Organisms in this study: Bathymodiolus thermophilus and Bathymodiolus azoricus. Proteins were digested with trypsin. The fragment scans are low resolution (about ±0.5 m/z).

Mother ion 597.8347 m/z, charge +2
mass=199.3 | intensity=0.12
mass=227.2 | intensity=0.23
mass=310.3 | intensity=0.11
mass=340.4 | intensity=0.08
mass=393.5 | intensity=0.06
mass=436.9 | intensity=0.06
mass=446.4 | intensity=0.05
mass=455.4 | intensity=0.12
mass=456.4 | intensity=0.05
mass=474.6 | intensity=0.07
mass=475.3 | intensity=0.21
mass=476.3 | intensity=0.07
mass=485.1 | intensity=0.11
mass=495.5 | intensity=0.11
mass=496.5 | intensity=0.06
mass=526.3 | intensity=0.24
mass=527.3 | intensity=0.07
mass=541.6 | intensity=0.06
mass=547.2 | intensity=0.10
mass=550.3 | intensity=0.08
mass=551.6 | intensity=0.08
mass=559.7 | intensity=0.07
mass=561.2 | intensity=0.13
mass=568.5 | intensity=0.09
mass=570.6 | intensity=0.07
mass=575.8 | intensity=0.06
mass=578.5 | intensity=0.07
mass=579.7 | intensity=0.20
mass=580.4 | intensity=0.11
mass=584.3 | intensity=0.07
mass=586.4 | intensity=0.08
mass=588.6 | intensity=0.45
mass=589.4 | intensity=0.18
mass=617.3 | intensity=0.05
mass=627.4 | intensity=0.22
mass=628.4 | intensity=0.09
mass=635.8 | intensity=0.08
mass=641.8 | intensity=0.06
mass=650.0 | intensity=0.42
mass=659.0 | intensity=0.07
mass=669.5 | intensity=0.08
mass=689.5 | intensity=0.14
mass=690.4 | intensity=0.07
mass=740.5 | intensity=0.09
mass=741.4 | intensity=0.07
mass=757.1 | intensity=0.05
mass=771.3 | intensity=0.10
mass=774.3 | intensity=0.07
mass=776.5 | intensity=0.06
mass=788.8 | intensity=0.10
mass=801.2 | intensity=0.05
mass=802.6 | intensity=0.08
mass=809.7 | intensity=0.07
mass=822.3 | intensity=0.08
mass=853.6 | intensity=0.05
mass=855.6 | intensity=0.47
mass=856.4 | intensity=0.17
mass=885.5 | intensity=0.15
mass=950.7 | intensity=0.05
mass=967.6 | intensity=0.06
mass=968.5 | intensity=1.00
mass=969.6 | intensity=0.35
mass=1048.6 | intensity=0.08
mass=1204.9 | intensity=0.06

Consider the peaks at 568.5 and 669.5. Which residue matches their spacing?
Here the gap is 101.0, a match for threonine (T) with its residue mass of 101.0.

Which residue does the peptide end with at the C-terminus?
Lysine, written K.

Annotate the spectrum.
[(310.3, "y2 +YK"), (526.3, "y4 +TD"), (627.4, "y5 +T"), (740.5, "y6 +L"), (855.6, "y7 +D"), (968.5, "y8 +L"), (485.1, "y8^2"), (541.6, "y9^2 +L"), (227.2, "b2 +LL"), (340.4, "b3 +L"), (455.4, "b4 +D"), (568.5, "b5 +L"), (669.5, "b6 +T"), (885.5, "b8 +TD"), (1048.6, "b9 +Y"), (550.3, "b5-H2O"), (199.3, "a2"), (588.6, "precursor-H2O^2"), (456.4, "b4 13C"), (527.3, "y4 13C"), (628.4, "y5 13C"), (856.4, "y7 13C"), (969.6, "y8 13C")]

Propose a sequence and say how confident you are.
LLLDLTTDYK [confident]

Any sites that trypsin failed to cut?
The peptide contains none.

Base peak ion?
That peak, m/z 968.5, is y8: the last 8 residues (LDLTTDYK), charge 1+.